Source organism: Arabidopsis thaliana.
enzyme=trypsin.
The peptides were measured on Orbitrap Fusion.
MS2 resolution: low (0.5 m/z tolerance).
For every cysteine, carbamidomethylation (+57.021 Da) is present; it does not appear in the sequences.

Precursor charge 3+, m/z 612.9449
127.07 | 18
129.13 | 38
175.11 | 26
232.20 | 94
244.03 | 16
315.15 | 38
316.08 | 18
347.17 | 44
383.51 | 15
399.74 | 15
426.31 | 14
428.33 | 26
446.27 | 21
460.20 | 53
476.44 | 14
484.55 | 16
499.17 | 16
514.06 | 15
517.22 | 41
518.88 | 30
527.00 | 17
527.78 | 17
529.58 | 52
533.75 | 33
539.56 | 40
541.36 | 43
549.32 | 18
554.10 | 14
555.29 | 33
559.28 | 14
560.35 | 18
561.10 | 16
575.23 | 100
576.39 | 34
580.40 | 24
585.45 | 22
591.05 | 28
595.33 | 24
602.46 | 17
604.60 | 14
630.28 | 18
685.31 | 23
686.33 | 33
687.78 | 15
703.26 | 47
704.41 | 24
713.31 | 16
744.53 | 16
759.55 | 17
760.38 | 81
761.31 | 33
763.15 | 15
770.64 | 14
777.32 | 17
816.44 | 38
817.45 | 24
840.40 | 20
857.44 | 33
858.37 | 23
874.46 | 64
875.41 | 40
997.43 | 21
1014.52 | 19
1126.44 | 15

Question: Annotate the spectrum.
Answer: 175.11 -> y1 +R, 232.20 -> y2 +G, 347.17 -> y3 +D, 460.20 -> y4 +L, 575.23 -> y5 +D, 703.26 -> y6 +Q, 760.38 -> y7 +G, 874.46 -> y8 +N, 604.60 -> y11++ +EGM(+15.99), 446.27 -> b4, 517.22 -> b5 +A, 630.28 -> b6 +I, 816.44 -> b8 +EG, 685.31 -> y6-H2O, 686.33 -> y6-NH3, 595.33 -> y11-H2O++, 499.17 -> b5-H2O, 399.74 -> b8-H2O++, 539.56 -> b10++ or y10++, 576.39 -> y5 13C, 704.41 -> y6 13C, 761.31 -> y7 13C, 817.45 -> b8 13C, 875.41 -> y8 13C

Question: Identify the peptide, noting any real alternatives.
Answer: AMKDAIEGM(+15.99)NGQDLDGR (99%)

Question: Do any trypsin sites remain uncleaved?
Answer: Missed after K3; count 1.

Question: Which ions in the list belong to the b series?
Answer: b4, b5, b6 and b8.

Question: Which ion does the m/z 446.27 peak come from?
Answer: Ion b4 is the peak at m/z 446.27: the first 4 residues (AMKD), charge 1+.